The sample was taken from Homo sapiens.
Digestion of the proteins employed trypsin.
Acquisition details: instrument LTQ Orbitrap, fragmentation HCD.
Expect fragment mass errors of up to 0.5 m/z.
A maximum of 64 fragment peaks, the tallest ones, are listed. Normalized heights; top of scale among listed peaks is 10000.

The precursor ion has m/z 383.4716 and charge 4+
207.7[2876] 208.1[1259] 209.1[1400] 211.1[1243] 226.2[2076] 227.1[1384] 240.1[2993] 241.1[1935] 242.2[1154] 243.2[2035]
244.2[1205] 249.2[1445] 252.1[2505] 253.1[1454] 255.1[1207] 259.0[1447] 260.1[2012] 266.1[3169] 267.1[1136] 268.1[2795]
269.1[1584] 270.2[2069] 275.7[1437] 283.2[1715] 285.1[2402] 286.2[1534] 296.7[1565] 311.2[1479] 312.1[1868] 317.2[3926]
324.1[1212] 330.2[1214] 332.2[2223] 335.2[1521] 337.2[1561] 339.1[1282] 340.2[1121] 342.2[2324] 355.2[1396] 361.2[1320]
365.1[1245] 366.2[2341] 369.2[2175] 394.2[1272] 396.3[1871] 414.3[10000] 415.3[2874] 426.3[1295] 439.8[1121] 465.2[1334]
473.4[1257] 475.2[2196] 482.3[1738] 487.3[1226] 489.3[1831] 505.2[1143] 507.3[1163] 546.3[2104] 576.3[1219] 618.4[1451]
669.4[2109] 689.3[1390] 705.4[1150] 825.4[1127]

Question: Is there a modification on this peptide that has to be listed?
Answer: No modifications to list.

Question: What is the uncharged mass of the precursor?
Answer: By the relation M = (m/z − 1.00728) × 4, M is 1529.857 Da.

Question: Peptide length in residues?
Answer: Number of residues: 14.

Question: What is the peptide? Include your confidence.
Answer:
* HQKIIEEAPAPGIK - 99%

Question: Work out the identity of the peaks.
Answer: 243.2 [y2-NH3 or y5²⁺], 260.1 [y2], 266.1 [b2], 317.2 [y3], 394.2 [b3], 414.3 [y4], 415.3 [y4 M+1], 439.8 [b7²⁺], 475.2 [b8²⁺], 489.3 [b4-H2O], 507.3 [b4]

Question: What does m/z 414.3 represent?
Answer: That peak, m/z 414.3, is y4: the last 4 residues (PGIK), charge 1+.